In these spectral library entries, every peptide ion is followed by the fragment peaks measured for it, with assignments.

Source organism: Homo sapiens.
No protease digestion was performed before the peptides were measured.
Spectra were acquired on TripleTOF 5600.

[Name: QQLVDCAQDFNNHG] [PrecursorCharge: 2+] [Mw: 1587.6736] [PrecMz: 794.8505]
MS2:
110.071|33[imm(H)] 213.093|36[y2+] 240.087|27 257.113|22 257.125|42[b2+]
325.180|21 328.185|15[int(LVD)] 352.188|18 352.201|23[b3-H2O+] 353.176|61
353.184|57[b3-NH3+] 370.213|23[b3+] 424.250|16 425.196|29 441.181|16[y4+]
452.248|22[b4-NH3+] 477.213|61 479.182|63 479.198|35 479.211|17
566.290|18[b5-H2O+] 566.306|20 588.254|25[y5+] 588.262|25 588.270|20
653.277|15 703.285|31[y6+] 703.297|24 703.318|16 785.838|46[precursor-H2O++]
785.849|52 785.860|23 847.302|17 902.376|20[y8+] 1005.360|16
1005.376|29 1005.386|29[y9+] 1005.397|37 1005.413|44 1103.381|18[y10-NH3+]
1103.397|27 1103.411|18 1120.381|49 1120.399|86 1120.411|100[y10+]
1120.423|90 1120.445|66 1120.461|45 1202.485|17 1219.443|19
1219.470|47 1219.489|36[y11+] 1219.506|36 1219.519|24 1219.534|15
1332.536|16 1332.561|27[y12+] 1332.575|35 1332.590|32 1332.616|21
1332.637|21 1358.601|16[b12-H2O+] 1570.635|28 1570.729|24
How sure: 99%